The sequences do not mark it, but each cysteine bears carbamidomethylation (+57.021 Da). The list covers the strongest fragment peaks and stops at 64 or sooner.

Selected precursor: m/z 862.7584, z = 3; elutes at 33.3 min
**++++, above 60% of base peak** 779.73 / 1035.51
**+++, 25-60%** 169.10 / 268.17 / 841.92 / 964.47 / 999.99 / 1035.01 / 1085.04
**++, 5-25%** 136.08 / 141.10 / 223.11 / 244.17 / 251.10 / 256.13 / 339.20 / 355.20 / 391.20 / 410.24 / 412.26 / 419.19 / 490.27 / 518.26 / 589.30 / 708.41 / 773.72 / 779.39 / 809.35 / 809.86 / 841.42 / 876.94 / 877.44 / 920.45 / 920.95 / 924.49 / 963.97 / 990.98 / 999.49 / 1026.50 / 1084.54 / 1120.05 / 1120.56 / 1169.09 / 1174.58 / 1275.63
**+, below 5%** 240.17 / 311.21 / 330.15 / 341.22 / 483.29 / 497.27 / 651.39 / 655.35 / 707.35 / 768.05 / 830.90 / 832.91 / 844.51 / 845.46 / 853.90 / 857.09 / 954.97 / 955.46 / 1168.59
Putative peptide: YSPAVAASSAPATHTSYSEGPAAPAPK
Confidence: 99%
Modifications: none
Theoretical neutral mass: 2585.2398 Da
Explained intensity: 60%
Protein's organism: Homo sapiens
Precursor neutral mass: 2585.253 Da
Fragment matches: 244.17: y2+, 412.26: y4+, 483.29: y5+, 651.39: y7+, 708.41: y8+, 924.49: y10+, 1275.63: y13+, 841.42: y17++, 876.94: y18++, 920.45: y19++, 963.97: y20++, 999.49: y21++, 1035.01: y22++, 1084.54: y23++, 1120.05: y24++, 1168.59: y25++, 779.39: y25+++, 251.10: b2+, 419.19: b4+, 518.26: b5+, 589.30: b6+, 1174.58: b13+, 954.97: y20-H2O++, 955.46: y20-NH3++, 990.98: y21-NH3++, 1026.50: y22-NH3++, 330.15: b3-H2O+, 223.11: a2+, 391.20: a4+, 490.27: a5+, 256.13: int(SPA), 268.17: int(PAV), 339.20: int(PAVA), 355.20: int(SPAV), 410.24: int(PAVAA), 497.27: int(PAVAAS), 136.08: immonium Y, 841.92: y17++ isotope, 877.44: y18++ isotope, 1035.51: y22++ isotope, 1120.56: y24++ isotope

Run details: Organism of origin: Homo sapiens. The technique used to fragment the peptides was HCD.